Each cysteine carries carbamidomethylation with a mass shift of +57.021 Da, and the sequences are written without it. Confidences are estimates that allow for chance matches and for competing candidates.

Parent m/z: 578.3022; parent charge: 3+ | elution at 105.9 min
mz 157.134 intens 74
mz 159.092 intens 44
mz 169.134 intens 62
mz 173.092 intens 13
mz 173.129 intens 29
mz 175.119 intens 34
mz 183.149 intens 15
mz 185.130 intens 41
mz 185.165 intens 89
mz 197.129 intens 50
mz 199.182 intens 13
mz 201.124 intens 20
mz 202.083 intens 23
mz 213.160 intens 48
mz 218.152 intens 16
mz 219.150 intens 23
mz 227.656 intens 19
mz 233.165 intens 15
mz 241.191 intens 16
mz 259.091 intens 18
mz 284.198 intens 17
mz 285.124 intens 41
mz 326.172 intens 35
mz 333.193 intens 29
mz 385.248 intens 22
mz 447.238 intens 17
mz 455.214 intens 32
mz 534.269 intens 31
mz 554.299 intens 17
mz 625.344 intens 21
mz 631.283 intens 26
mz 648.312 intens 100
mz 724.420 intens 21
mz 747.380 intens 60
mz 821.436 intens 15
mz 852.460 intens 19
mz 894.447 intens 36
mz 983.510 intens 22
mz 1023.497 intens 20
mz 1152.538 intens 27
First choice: VLATPVEEFVNSNWK
Assignment confidence: 0.99
Runners-up: none
Modified residues: none; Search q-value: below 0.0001; Protein: Juvenile hormone binding protein (an0128, Q402D8); Location: 186-200; Species: Bombyx mori; Measured neutral mass: 1731.885 Da
Fragment assignments: 157.13 = LA-CO internal | 159.09 = imm W | 169.13 = PV-CO internal | 173.09 = AT internal | 185.13 = LA internal | 185.17 = a2 | 197.13 = PV internal | 202.08 = NS internal | 213.16 = b2 | 284.20 = b3 | 326.17 = PVE internal | 333.19 = y2 | 385.25 = b4 | 447.24 = y3 | 455.21 = PVEE internal | 534.27 = y4 | 631.28 = y5-NH3 | 648.31 = y5 | 747.38 = y6 | 821.44 = b8-H2O | 894.45 = y7 | 1023.50 = y8 | 1152.54 = y9

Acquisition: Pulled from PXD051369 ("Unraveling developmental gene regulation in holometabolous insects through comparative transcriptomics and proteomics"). The analysed material came from Bombyx mori. Digestion enzyme: trypsin. Spectra from Orbitrap Exploris 480, fragmentation method HCD.